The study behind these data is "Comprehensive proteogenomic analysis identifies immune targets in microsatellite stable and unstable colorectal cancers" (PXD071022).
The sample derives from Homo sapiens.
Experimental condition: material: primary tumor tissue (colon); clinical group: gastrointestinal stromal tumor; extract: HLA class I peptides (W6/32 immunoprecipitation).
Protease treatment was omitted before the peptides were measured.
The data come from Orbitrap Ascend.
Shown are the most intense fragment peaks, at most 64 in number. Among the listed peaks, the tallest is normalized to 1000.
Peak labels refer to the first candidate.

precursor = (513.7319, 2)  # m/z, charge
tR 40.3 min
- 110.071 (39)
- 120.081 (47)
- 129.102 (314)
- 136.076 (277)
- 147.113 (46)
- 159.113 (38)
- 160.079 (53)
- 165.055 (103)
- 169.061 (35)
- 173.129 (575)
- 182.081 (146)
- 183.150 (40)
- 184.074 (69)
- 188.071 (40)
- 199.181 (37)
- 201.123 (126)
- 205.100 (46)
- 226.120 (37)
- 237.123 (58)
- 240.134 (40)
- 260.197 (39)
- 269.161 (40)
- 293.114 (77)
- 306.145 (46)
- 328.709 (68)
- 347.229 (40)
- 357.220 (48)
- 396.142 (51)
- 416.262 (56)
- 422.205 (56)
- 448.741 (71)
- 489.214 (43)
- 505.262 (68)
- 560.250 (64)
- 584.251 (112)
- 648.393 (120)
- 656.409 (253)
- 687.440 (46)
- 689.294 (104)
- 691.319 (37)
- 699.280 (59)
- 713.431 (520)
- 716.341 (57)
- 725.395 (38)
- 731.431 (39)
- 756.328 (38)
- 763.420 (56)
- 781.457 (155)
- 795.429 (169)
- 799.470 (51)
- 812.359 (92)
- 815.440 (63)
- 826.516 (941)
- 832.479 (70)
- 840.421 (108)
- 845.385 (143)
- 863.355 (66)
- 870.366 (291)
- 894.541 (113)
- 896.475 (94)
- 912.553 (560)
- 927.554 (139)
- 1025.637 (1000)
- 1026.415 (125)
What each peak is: a2 129.102, imm Y 136.076, y1 182.081, y2-H2O 293.114, b7 716.341, y6 756.328, b8 845.385, y7 870.366
Sequence: GVNDKMAEY (near certain, 99%)
Mods: none
Elemental formula: C43H67N11O16S
Mass error: +0.4 ppm
Bonds covered: 4 of 8
Organism: Homo sapiens
Observed mass: 1025.449 Da